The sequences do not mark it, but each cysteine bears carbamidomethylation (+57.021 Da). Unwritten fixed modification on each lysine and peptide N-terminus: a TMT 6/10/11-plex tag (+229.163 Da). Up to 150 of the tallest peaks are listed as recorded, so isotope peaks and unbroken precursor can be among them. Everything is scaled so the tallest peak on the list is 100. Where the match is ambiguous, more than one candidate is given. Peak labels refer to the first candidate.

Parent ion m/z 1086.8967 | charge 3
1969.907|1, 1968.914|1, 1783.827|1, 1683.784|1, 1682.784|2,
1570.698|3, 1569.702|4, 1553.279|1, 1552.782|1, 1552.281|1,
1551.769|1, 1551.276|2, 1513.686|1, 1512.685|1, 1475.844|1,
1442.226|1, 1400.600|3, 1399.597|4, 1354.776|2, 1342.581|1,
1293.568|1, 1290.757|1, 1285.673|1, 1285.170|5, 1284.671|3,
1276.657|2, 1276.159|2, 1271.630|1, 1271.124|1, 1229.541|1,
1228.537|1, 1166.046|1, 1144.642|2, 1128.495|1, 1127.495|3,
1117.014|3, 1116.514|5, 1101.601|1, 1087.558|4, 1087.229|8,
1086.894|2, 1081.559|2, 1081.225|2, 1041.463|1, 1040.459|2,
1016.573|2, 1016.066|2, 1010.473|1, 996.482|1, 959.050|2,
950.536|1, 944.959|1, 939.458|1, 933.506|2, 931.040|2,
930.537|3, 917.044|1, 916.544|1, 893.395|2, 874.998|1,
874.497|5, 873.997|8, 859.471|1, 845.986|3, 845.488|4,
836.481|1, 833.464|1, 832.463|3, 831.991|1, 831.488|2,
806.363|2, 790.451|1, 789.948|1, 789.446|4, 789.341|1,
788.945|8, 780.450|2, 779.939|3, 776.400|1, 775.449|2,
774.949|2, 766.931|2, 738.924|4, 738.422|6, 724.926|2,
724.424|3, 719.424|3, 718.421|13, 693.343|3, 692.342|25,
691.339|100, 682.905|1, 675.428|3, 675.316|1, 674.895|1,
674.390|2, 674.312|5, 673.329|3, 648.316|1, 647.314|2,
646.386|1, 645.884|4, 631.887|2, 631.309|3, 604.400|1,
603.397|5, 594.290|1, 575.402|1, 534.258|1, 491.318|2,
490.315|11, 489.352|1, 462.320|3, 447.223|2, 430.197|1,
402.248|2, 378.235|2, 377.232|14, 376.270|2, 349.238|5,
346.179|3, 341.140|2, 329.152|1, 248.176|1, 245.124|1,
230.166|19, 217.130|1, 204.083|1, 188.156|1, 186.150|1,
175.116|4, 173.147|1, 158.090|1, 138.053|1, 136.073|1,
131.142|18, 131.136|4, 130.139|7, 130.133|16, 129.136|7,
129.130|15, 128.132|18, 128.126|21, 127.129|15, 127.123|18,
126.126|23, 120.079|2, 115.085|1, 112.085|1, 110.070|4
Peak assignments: 112.085 [immonium R-NH3], 120.079 [immonium F], 126.126 [tag reporter], 127.123 [tag reporter], 127.129 [tag reporter], 128.126 [tag reporter], 128.132 [tag reporter], 129.130 [tag reporter], 129.136 [tag reporter], 130.133 [tag reporter], 130.139 [tag reporter], 131.136 [tag reporter], 131.142 [tag reporter], 158.090 [y1-NH3+], 175.116 [y1+], 217.130 [internal PF-CO], 230.166 [whole tag], 245.124 [internal PF], 329.152 [y4-NH3+], 346.179 [y4+], 349.238 [a1+], 377.232 [b1+], 378.235 [b1+ M+1], 430.197 [y5-NH3+], 447.223 [y5+], 462.320 [a2+], 490.315 [b2+], 491.318 [b2+ M+1], 575.402 [a3+], 594.290 [y6+], 603.397 [b3+], 604.400 [b3+ M+1], 645.884 [b7++], 646.386 [b7++ M+1], 673.329 [y7-H2O+], 674.312 [y7-NH3+], 674.390 [b8++], 674.895 [b8++ M+1], 675.316 [y7-NH3+ M+1], 691.339 [y7+], 692.342 [y7+ M+1], 693.343 [y7+ M+2], 718.421 [b4+], 719.424 [b4+ M+1], 738.422 [b9++], 738.924 [b9++ M+1], 779.939 [b10-H2O++], 788.945 [b10++], 789.341 [y8-NH3+], 789.446 [b10++ M+1], 789.948 [b10++ M+2], 790.451 [b10++ M+3], 806.363 [y8+], 832.463 [b5+], 833.464 [b5+ M+1], 836.481 [b11-H2O++], 845.488 [b11++], 845.986 [b11++ M+1], 873.997 [b12++], 874.497 [b12++ M+1], 874.998 [b12++ M+2], 893.395 [y9+], 930.537 [b13++], 931.040 [b13++ M+1], 933.506 [b6+], 950.536 [b14-NH3++], 959.050 [b14++], 1016.066 [b15++], 1016.573 [b15++ M+1], 1040.459 [y10+], 1041.463 [y10+ M+1], 1081.225 [precursor-NH3+++], 1081.559 [precursor-NH3+++ M+1], 1086.894 [precursor+++], 1087.229 [precursor+++ M+1], 1087.558 [precursor+++ M+2], 1127.495 [y11+], 1128.495 [y11+ M+1], 1228.537 [y12+], 1229.541 [y12+ M+1], 1271.124 [y23++], 1271.630 [y23++ M+1], 1276.159 [b20-NH3++], 1276.657 [b20-NH3++ M+1], 1284.671 [b20++], 1285.170 [b20++ M+1], 1285.673 [b20++ M+2], 1290.757 [b7+], 1342.581 [y13+], 1399.597 [y14+], 1400.600 [y14+ M+1], 1475.844 [b9+], 1512.685 [y15+], 1513.686 [y15+ M+1], 1569.702 [y16+], 1570.698 [y16+ M+1], 1682.784 [y17+], 1683.784 [y17+ M+1], 1783.827 [y18+], 1968.914 [y20+], 1969.907 [y20+ M+1]
First choice: FIIDNTKGQTLGLGNTSFSDPFTGGGR
Confidence in the match: 0.99
Also possible: none close
PTMs: only the fixed ones
Molecular formula: C139[13C]8H230N36[15N]2O45
Explained intensity: 87%
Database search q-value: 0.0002
Source protein: Phospholipase A-2-activating protein (Plaa, P27612)
Observed mass: 3257.668 Da

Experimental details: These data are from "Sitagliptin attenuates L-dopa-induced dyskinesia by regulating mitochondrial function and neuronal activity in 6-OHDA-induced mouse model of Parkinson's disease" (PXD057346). In terms of species, the sample is from Mus musculus. The digesting enzyme was trypsin. Setup: Orbitrap Exploris 240, HCD.